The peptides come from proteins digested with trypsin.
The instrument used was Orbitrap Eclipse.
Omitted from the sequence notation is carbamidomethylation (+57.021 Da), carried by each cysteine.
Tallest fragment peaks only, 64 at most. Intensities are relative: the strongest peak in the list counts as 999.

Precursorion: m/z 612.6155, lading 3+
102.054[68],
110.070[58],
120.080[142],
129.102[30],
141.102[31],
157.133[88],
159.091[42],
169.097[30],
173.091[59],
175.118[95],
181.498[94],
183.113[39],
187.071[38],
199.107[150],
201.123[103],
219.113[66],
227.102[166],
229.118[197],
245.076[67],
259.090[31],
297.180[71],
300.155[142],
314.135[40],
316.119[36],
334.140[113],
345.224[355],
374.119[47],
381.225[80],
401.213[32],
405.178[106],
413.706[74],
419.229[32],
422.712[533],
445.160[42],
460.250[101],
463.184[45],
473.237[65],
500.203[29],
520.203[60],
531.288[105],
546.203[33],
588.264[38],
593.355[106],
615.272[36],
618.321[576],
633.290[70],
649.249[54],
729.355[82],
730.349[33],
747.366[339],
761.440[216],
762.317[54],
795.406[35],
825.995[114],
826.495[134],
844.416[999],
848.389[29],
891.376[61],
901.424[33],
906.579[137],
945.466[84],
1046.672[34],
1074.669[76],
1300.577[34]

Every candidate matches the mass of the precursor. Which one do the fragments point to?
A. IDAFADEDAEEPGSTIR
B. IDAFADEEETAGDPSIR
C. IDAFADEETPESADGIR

Candidate C, IDAFADEETPESADGIR.

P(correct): 99%
Identified fragments:
  175.118 y1+
  345.224 y3+
  460.250 y4+
  531.288 y5+
  618.321 y6+
  747.366 y7+
  844.416 y8+
  422.712 y8++
  945.466 y9+
  473.237 y9++
  229.118 b2+
  300.155 b3+
  633.290 b6+
  891.376 b8+
  729.355 y7-H2O+
  413.706 y8-H2O++
  1300.577 y12-H2O+
  615.272 b6-H2O+
  201.123 a2+
  187.071 internal-DA
  199.107 internal-TP
  219.113 internal-AF
  227.102 internal-PE
  245.076 internal-DE
  259.090 internal-EE
  314.135 internal-PES
  334.140 internal-DAF
  374.119 internal-DEE
  405.178 internal-DAFA
  445.160 internal-ADEE
  463.184 internal-FADE
  102.054 imm. E
  120.080 imm. F
Probably co-isolated: AILLRPLEPAPAPHLAR, 3+, precursor 612.37. Ions: y5+ 593.355, y7+ 761.440, b8+ 906.579, b10+ 1074.669